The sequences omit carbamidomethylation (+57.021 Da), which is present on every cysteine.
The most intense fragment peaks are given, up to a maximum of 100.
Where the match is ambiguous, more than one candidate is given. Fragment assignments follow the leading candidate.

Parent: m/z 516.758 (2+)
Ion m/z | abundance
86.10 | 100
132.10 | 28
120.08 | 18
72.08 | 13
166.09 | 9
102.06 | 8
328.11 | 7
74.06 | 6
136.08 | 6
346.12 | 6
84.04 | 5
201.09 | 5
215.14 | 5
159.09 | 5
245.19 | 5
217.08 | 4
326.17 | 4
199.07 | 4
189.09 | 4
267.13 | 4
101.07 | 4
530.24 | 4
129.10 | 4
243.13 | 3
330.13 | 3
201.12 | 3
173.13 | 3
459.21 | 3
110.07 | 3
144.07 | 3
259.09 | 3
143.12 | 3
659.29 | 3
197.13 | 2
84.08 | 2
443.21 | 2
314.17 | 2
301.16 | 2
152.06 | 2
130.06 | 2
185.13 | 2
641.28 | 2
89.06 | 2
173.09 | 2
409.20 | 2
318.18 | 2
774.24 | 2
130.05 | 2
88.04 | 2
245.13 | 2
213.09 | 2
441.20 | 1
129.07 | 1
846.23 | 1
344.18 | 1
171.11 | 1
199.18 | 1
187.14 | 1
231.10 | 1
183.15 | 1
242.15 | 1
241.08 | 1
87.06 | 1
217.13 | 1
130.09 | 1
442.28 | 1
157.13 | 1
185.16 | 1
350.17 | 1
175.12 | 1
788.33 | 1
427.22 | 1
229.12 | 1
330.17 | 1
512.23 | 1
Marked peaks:
- 132.10: y1+ +L
- 245.19: y2+ +L
- 217.08: b2+ +DT
- 346.12: b3+ +E
- 459.21: b4+ +L
- 530.24: b5+ +A
- 659.29: b6+ +E
- 788.33: b7+ +E
- 199.07: b2-H2O+
- 328.11: b3-H2O+
- 441.20: b4-H2O+
- 512.23: b5-H2O+
- 641.28: b6-H2O+
- 88.04: a1+
- 189.09: a2+
- 157.13: internal LA-CO
- 173.09: internal AE-CO
- 185.13: internal LA
- 201.09: internal AE
- 213.09: internal TE-H2O
- 215.14: internal EL-CO
- 231.10: internal TE
- 241.08: internal EE-H2O
- 243.13: internal EL
- 259.09: internal EE
- 314.17: internal ELA
- 326.17: internal TEL-H2O
- 330.13: internal AEE
- 344.18: internal TEL
- 443.21: internal ELAE
- 74.06: Imm-T
- 84.04: Imm-E-H2O
- 86.10: Imm-L/I
- 102.06: Imm-E
Best match: DTELAEELL, 99%
Mods: none; Molecular formula: C44H73N9O19; Theoretical neutral mass: 1031.5023 Da; Intensity explained: 66%; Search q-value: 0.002; Residues whose order the peaks leave open: D1-T2

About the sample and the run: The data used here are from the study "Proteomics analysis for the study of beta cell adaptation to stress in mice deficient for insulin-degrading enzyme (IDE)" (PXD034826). Taxon: Mus musculus. Sample conditions: strain: NOD; material: pancreatic islets. Protease: trypsin. MS instrument: timsTOF. The peak lists were processed by MaxQuant, which moves fragments of known charge to their 1+ m/z.